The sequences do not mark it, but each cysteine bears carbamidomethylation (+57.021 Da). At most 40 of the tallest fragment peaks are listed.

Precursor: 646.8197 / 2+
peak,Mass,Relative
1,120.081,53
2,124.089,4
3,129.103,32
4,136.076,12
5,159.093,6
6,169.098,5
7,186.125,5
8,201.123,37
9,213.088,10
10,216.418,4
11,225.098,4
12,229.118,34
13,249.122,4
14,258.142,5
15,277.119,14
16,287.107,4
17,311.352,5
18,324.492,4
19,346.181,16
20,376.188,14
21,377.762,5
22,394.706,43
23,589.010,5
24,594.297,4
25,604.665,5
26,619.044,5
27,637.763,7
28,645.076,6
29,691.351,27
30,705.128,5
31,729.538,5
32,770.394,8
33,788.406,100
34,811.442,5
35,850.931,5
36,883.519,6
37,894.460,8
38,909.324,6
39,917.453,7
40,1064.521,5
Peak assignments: y(6) (594.297) | y(7) (691.351) | y(7)^2 (346.181) | y(8) (788.406) | y(8)^2 (394.706) | y(9) (917.453) | y(10) (1064.521) | b(2) (229.118) | b(3) (376.188) | y(8)-18 (770.394) | a(2) (201.123) | FE-28 internal (249.122) | FE internal (277.119) | imm(F) (120.081)
Peptide call: DLFEPPGARSGF
Estimated confidence: 90%
Mass error: +4.0 ppm
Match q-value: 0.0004
From protein: PHD and RING finger domain-containing protein 1-like (LOC113500189, A0A7E5W7U6)
Observed mass: 1291.625 Da
Residues whose order the peaks leave open: D1-L2, G7-F12

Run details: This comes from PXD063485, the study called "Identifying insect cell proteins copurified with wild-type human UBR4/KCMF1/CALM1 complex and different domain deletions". The sample was prepared from Trichoplusia ni. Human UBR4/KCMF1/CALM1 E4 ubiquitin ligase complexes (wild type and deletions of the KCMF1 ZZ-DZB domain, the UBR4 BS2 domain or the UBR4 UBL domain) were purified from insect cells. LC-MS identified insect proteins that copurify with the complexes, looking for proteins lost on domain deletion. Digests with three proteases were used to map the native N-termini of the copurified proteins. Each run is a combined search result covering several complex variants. Recorded for this sample: strain: High Five cells; material: purified recombinant human UBR4/KCMF1/CALM1 complex with copurified insect proteins; extract: HisTrap affinity and size-exclusion purification. Proteins were subjected to digestion with Asp-N. The instrument was Orbitrap Exploris 480, and the fragmentation method was HCD.